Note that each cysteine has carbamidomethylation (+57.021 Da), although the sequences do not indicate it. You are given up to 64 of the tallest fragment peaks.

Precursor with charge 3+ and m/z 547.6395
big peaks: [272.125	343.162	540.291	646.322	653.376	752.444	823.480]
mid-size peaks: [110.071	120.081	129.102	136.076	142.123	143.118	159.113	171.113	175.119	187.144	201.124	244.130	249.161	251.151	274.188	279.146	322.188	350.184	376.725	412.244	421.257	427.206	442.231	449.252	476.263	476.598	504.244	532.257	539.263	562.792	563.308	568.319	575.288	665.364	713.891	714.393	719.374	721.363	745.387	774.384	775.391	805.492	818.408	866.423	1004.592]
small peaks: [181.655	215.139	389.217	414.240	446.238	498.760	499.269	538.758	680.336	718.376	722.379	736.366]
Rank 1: LTPGFHGLHIHQVGK [0.90]
Error: +1.2 ppm; Intensity explained: 17%; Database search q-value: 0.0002; Protein: Superoxide dismutase [Cu-Zn] (sodC, P9WGE9); Location: 108-122; Neutral mass: 1639.897 Da
Annotation: [(110.07, "Imm-H"), (120.08, "Imm-F"), (129.10, "y1-H2O"), (187.14, "a2"), (215.14, "b2"), (414.24, "y4-NH3"), (476.26, "y13^3"), (476.60, "y13^3+i"), (568.32, "y5"), (665.36, "y12^2"), (713.89, "y13^2"), (714.39, "y13^2+i")]
Probably co-isolated: DGVAVILHDR/2 at m/z 547.80, with y1 175.12, b3 272.13, b4 343.16, y3 427.21, b5 442.23, y4 540.29, y5 653.38, y6 752.44, y7 823.48

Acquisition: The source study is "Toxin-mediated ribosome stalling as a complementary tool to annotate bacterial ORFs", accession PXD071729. Sample organism: Mycobacterium tuberculosis H37Rv. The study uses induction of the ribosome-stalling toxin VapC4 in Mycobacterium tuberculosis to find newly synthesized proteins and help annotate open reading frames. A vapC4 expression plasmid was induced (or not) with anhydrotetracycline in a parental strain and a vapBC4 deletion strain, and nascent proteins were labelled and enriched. The digest was prepared with trypsin. Recorded on Orbitrap Eclipse.